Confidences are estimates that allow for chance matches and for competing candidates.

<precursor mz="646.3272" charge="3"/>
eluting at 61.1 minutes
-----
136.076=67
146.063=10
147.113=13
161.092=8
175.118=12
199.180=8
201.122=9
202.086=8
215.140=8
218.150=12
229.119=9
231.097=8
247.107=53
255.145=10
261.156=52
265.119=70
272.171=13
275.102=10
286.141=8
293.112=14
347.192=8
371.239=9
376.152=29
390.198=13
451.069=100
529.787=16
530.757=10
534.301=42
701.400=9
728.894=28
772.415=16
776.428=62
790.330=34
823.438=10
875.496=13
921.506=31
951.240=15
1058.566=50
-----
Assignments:
imm Y 136.076
y1+ 147.113
internal DL-CO 201.122
internal IT 215.140
internal DL 229.119
y2+ 261.156
a2+ 265.119
b2-H2O+ 275.102
internal GDL 286.141
b2+ 293.112
b3-H2O+ 376.152
y3+ 390.198
y9++ 529.787
y13++ 728.894
y14++ 772.415
y8+ 921.506
y9+ 1058.566
Best hit: EYTSGDLIHGFITIENK, 0.99
Calculated monoisotopic mass: 1935.9578 Da
Error: +1.0 ppm

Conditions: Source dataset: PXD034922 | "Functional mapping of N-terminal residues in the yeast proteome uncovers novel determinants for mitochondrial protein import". The sample comes from Saccharomyces cerevisiae. Sample details: strain: BY4741; material: cells; genotype: MAK3-protein A tagged; treatment: bait Mak3p (NatC); extract: IgG affinity purification of translating ribosomes (sel-TRAP). Proteolysis was carried out with trypsin. The mass spectrometer used was Q Exactive, with HCD as the fragmentation method.